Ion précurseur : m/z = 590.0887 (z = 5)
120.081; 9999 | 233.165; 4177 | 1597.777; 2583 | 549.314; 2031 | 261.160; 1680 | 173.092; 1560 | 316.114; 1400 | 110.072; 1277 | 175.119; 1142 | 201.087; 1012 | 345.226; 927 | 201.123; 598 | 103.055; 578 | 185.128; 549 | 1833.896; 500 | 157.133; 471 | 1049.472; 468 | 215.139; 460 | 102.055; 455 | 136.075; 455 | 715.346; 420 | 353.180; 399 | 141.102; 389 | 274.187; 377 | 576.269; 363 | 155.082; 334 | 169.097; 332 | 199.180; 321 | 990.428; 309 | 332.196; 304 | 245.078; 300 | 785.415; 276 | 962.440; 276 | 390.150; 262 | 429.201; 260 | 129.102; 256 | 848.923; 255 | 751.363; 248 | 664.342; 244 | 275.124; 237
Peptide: FLAEDITADHHVPAFDRSPYDGFAVR [high]
Share of listed intensity explained: 90% | Bond coverage: 12 of 25 | Protein's organism: Bacillus subtilis | Order taken from the database: F1-L2, E4-D5, I6-H10, P13-A14, F15-Y20, G22-F23
Interpreted peaks:
120.081; 9999 (imm(F)) | 233.165; 4177 (a2) | 1597.777; 2583 (y14) | 549.314; 2031 (y5) | 261.160; 1680 (b2) | 173.092; 1560 (int(TA)) | 316.114; 1400 (int(AED)) | 110.072; 1277 (imm(H)) | 175.119; 1142 (y1) | 201.087; 1012 (int(AE)) | 345.226; 927 (y3) | 201.123; 598 (?) | 103.055; 578 (?) | 185.128; 549 (int(LA)) | 1833.896; 500 (y16) | 157.133; 471 (int(LA-CO)) | 1049.472; 468 (?) | 215.139; 460 (int(IT)) | 102.055; 455 (imm(E)) | 136.075; 455 (imm(Y)) | 715.346; 420 (y12^2) | 353.180; 399 (?) | 141.102; 389 (int(PA-CO)) | 274.187; 377 (y2) | 576.269; 363 (b5) | 155.082; 334 (int(TA-H2O)) | 169.097; 332 (int(PA)) | 199.180; 321 (?) | 990.428; 309 (?) | 332.196; 304 (b3) | 245.078; 300 (int(ED)) | 785.415; 276 (?) | 962.440; 276 (?) | 390.150; 262 (int(DHH)) | 429.201; 260 (int(LAED)) | 129.102; 256 (?) | 848.923; 255 (y15^2) | 751.363; 248 (?) | 664.342; 244 (y6) | 275.124; 237 (int(HH))

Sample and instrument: The biological material was derived from Bacillus subtilis subsp. subtilis str. 168. Sample conditions: strain: 168. Protease: trypsin. Spectra from Q Exactive.